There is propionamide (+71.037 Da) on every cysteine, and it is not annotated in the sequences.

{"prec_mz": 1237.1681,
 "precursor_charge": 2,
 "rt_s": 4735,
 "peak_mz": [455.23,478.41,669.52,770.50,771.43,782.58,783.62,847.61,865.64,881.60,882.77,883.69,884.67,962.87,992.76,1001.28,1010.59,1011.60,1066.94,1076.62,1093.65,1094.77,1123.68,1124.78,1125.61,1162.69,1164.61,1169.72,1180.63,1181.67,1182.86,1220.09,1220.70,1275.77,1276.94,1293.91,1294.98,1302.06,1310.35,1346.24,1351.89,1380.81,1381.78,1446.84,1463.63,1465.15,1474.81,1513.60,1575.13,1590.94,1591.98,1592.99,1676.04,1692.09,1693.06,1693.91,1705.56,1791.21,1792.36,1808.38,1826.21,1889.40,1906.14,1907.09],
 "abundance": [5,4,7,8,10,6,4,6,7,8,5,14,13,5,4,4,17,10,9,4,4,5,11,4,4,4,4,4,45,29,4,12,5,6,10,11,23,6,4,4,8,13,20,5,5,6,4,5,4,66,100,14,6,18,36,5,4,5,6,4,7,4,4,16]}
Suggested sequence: DLLLLDVTPLSLGIETMGNVMTK - high, 99%
Mods: none; Molecular formula: C109H189N25O35S2; Monoisotopic mass: 2472.3219 Da; Share of listed intensity explained: 42%; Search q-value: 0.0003; Protein match: Chaperone protein DnaK (dnaK, Q182E8); Species: Clostridioides difficile; Measured neutral mass: 2472.322 Da; Stretches of unproven order: D1-L3, D6-V7, P9-L10, S11-L12, T16-N19, V20-K23
Ion assignments:
| m/z | ion |
|---|---|
| 478.41 | y4 |
| 881.60 | y8 |
| 1010.59 | y9 |
| 1123.68 | y10 |
| 1180.63 | y11 |
| 1380.81 | y13 |
| 1590.94 | y15 |
| 1692.09 | y16 |
| 1906.14 | y18 |
| 1066.94 | y20++ |
| 782.58 | b7 |
| 883.69 | b8 |
| 1093.65 | b10 |
| 1293.91 | b12 |
| 1275.77 | y12-H2O |
| 865.64 | b8-H2O |
| 1575.13 | b15-H2O |
| 1676.04 | b16-H2O |
| 882.77 | y8 M+1 |
| 1011.60 | y9 M+1 |
| 1124.78 | y10 M+1 |
| 1181.67 | y11 M+1 |

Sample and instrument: The sample analysed here came from Clostridioides difficile 630. Sample conditions: strain: 630Δerm; material: cells; extract: cytosolic protein fraction; medium: brain heart infusion (BHI) complex medium; time: late exponential phase; internal standard: 15N-labelled cells grown on 15N-CDCM. Peptides were generated by digestion with trypsin. Instrument: LTQ Orbitrap Velos; fragmentation: CID. Fragments were measured at unit resolution, so match them within 0.5 m/z.